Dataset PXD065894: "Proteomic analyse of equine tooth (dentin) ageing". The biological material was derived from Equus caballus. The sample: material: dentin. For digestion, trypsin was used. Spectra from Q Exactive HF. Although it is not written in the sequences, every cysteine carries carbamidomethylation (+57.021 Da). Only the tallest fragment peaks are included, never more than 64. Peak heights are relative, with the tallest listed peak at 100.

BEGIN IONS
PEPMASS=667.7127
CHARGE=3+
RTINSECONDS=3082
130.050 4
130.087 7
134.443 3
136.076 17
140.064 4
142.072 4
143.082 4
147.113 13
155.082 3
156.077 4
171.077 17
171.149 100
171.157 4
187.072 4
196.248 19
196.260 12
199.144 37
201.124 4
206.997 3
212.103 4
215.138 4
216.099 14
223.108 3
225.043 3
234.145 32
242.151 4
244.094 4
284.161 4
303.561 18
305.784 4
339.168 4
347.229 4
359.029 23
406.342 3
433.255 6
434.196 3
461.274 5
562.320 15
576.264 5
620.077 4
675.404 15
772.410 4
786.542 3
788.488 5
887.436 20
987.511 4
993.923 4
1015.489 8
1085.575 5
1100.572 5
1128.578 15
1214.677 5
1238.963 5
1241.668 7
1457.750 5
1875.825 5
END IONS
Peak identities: y1-17 (130.087); imm(Y) (136.076); y1 (147.113); a2 (171.149); b2 (199.144); internal IS (201.124); internal PN (212.103); internal LT (215.138); internal TN (216.099); y2 (234.145); internal QI (242.151); internal QD (244.094); y3 (347.229); internal LYR (433.255); y4 (461.274); y5 (562.320); y6 (675.404); y7 (788.488); b9 (1085.575)
Sequences that fit:
1. VVLYRPNQDQILTNISK (confidence 99%)
Elemental formula: C89H149N25O27
Calculated mass: 2000.1055 Da
Precursor error: +5.4 ppm
Explained intensity: 54%
Backbone bonds with an ion: 9 of 16
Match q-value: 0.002
Taxon: Equus caballus
Measured neutral mass: 2000.116 Da
Residues whose order the peaks leave open: L3-D9